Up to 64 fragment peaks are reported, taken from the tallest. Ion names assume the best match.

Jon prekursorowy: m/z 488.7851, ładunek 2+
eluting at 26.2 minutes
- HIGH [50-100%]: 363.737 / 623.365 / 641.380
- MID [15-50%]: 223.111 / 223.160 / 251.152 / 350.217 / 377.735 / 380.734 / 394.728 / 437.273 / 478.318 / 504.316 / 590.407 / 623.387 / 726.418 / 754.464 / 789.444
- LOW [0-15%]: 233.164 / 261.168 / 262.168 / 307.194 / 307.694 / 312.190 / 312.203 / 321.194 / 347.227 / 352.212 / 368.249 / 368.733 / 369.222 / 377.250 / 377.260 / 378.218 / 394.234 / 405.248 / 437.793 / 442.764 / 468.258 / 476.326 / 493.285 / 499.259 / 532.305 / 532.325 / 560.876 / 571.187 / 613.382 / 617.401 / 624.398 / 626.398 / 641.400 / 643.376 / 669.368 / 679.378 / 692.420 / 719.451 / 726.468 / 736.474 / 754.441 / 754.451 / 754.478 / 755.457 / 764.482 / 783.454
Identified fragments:
223.111,y2
499.259,y4
726.418,y6
251.152,b2
350.217,b3
478.318,b4
641.380,b5
321.194,b5++
754.464,b6
377.735,b6++
623.365,b5-H2O
312.190,b5-H2O++
368.733,b6-H2O++
369.222,b6-NH3++
442.764,b7-NH3++
223.160,a2
613.382,a5
726.468,a6
Call: HLVKYIFG (98%)
Modified residues: none; Chemical formula: C49H73N11O10; Theoretical neutral mass: 975.5542 Da; Matched intensity: 43%; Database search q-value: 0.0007; Species: Mus musculus; Observed mass: 975.556 Da; Order not shown by the fragments: H1-L2, F7-G8

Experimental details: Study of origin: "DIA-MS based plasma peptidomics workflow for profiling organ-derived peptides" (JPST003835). Sampled organism(s): Mus musculus. Sample conditions: material: liver; extract: endogenous peptide extract. The spectra come from peptides that were not subjected to protease digestion. Recorded on timsTOF HT.